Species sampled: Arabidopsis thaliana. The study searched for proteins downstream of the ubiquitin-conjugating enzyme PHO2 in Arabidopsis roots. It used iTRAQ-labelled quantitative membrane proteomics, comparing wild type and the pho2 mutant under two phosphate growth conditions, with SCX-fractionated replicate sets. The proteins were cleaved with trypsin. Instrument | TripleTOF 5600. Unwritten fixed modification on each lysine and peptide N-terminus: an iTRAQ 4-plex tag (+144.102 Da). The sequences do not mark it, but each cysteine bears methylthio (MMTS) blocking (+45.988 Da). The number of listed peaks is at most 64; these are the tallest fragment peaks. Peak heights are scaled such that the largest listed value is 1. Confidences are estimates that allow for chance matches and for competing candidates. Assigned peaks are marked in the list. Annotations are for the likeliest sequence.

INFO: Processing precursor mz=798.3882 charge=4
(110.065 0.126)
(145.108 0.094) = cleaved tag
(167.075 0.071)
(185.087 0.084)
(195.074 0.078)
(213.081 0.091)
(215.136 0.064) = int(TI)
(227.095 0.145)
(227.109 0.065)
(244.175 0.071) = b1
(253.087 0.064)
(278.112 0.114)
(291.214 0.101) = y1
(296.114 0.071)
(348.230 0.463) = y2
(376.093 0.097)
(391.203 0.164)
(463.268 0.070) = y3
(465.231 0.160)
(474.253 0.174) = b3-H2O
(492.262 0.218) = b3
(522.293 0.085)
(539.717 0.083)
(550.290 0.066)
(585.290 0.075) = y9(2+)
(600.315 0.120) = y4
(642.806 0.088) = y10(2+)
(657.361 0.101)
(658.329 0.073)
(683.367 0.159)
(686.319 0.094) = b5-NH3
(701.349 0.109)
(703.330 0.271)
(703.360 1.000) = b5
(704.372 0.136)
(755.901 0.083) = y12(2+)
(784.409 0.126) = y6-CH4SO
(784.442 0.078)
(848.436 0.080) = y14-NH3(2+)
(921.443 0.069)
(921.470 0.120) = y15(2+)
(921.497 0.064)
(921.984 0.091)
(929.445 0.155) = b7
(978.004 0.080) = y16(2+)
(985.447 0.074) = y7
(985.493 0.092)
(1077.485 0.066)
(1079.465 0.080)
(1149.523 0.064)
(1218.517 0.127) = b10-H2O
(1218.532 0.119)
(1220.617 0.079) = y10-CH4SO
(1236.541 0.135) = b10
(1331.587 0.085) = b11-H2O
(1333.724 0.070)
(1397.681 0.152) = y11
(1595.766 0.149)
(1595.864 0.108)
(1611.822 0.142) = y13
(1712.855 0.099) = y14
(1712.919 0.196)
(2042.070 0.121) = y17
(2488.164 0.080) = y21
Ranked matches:
- VM(ox)TPNPECASLETTILDALHTM(ox)HDGK, 99%
Formula: C128[13C]6H220N34[15N]2O45S4
Calculated monoisotopic mass: 3189.5058 Da
Explained intensity: 54%
Bonds covered: 18 of 25
From protein: CBS domain-containing protein CBSCBSPB3 (CBSCBSPB3, Q9LF97)
Location: 301-326
Species: Arabidopsis thaliana